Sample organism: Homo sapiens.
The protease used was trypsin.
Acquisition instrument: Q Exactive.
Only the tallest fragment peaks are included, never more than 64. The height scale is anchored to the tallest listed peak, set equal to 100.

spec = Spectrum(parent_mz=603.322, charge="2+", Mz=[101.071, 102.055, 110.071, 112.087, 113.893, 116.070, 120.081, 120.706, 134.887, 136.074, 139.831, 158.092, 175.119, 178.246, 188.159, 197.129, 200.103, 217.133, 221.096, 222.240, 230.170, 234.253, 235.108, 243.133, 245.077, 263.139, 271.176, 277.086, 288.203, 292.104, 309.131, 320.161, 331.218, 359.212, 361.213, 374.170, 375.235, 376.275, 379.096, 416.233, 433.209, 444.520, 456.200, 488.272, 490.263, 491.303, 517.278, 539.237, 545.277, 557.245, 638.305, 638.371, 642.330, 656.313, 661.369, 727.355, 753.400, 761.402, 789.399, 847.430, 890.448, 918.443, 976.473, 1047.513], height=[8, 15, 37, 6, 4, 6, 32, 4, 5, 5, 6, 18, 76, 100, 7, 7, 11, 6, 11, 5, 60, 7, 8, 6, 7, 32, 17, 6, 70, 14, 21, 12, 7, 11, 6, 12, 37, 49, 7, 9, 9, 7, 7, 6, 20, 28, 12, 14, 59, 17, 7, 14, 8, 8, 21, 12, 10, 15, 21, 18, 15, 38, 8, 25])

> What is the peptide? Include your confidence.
{"[TMT6plex]-EGEPFELR": 0.99}

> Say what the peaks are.
| m/z | ion |
|---|---|
| 175.119 | y1 |
| 288.203 | y2 |
| 661.369 | y5 |
| 847.430 | y7 |
| 359.212 | b1 |
| 416.233 | b2 |
| 545.277 | b3 |
| 642.330 | b4 |
| 789.399 | b5 |
| 918.443 | b6 |
| 158.092 | y1-NH3 |
| 271.176 | y2-NH3 |
| 331.218 | a1 |
| 517.278 | a3 |
| 761.402 | a5 |
| 890.448 | a6 |
| 374.170 | int(EPF) |
| 102.055 | Imm-E |
| 112.087 | Imm-R-NH3 |
| 120.081 | Imm-F |
| 230.170 | cleaved tag |

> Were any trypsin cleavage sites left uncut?
No site was missed.

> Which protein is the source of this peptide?
Prostaglandin F2 receptor negative regulator (PTGFRN, Q9P2B2), residues 161 to 168.